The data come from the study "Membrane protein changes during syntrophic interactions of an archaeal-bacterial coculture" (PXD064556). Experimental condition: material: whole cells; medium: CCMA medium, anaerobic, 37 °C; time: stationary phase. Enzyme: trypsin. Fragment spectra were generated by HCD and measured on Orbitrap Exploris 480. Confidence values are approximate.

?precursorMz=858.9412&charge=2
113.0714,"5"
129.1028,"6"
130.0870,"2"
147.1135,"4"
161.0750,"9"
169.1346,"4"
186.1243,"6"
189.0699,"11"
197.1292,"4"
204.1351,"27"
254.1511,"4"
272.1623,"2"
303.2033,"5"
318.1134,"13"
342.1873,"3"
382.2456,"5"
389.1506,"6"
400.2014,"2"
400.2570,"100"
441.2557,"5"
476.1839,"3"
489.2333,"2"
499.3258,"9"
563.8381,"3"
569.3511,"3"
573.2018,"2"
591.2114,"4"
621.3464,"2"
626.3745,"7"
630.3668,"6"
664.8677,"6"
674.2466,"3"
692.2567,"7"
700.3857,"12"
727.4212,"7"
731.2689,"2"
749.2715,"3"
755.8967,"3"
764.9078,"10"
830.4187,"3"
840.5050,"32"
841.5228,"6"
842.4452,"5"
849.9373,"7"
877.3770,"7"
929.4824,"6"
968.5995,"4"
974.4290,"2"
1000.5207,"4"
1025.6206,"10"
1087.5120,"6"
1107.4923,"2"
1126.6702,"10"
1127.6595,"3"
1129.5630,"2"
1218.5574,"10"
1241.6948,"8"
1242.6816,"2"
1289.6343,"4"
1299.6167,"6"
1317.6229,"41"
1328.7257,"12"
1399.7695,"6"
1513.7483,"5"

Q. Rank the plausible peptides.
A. GMEASDTGKPIMVPVGK
How sure: 99%

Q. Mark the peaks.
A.
m/z 129.10: y1-18
m/z 130.09: y1-17
m/z 147.11: y1
m/z 161.08: a2
m/z 169.13: VP-28 internal
m/z 186.12: y2-18
m/z 189.07: b2
m/z 197.13: VP internal
m/z 204.14: y2
m/z 254.15: PVG internal
m/z 303.20: y3
m/z 318.11: b3
m/z 342.19: PIM internal
m/z 382.25: y4-18
m/z 389.15: b4
m/z 400.26: y4
m/z 441.26: PIMV internal
m/z 476.18: b5
m/z 499.33: y5
m/z 563.84: y11^2+
m/z 573.20: b6-18
m/z 591.21: b6
m/z 621.35: y12^2+
m/z 630.37: y6
m/z 664.87: y13^2+
m/z 674.25: b7-18
m/z 692.26: b7
m/z 700.39: y14^2+
m/z 731.27: b8-18
m/z 755.90: y15-18^2+
m/z 764.91: y15^2+
m/z 840.51: y8
m/z 849.94: parent-18^2+
m/z 877.38: b9
m/z 968.60: y9
m/z 974.43: b10
m/z 1025.62: y10
m/z 1087.51: b11
m/z 1126.67: y11
m/z 1218.56: b12
m/z 1241.69: y12
m/z 1289.63: a13
m/z 1299.62: b13-18
m/z 1317.62: b13
m/z 1328.73: y13
m/z 1399.77: y14
m/z 1513.75: b15

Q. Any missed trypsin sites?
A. No missed sites.